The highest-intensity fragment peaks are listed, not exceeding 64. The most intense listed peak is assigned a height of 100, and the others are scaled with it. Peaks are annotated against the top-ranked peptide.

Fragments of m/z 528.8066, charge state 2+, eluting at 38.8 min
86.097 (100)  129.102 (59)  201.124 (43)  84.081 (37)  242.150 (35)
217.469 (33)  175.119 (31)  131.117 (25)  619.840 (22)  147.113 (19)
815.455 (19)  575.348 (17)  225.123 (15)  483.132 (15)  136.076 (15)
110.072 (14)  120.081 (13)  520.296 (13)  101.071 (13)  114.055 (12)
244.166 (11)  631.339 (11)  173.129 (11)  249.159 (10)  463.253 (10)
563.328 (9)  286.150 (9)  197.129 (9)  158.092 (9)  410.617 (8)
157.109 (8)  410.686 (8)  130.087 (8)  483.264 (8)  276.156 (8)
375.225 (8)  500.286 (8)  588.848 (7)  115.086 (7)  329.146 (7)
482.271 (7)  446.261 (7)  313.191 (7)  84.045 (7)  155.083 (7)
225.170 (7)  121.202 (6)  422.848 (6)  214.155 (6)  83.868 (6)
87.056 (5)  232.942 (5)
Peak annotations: 84.045 imm. E-H2O | 84.081 imm. K-NH3 | 86.097 imm. L/I | 87.056 imm. N | 101.071 imm. Q | 129.102 y1-H2O | 130.087 y1-NH3 | 147.113 y1 | 214.155 a2 | 225.123 b2-NH3 | 242.150 b2 | 276.156 y2 | 313.191 b3 | 375.225 y3 | 446.261 y4 | 463.253 y9-H2O 2+ | 520.296 p-NH3 2+ | 631.339 y6 | 815.455 y8
Candidate peptides:
* LQALNAAVEK: almost certain, 99%
Modified residues: none | Formula: C46H81N13O15 | Error: +1.1 ppm | Intensity explained: 48% | Bond coverage: 7 of 9 | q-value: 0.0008 | Source protein: Dynein regulatory complex subunit 4 (Gas8, Q60779) | Location: 371-380 | Precursor neutral mass: 1055.599 Da | Order not shown by the fragments: L1-Q2, N5-A6

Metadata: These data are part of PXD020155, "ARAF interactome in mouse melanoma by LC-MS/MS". Sampled organism(s): Mus musculus. Recorded for this sample: strain: NRAS-mutated mouse melanoma cells; material: cultured melanoma cells; medium: HAM F-12 with 10% fetal bovine serum; extract: anti-ARAF immunoprecipitation, on-bead tryptic digest. Proteins were subjected to digestion with trypsin. Fragmentation was carried out by HCD, with Q Exactive HF-X as the instrument.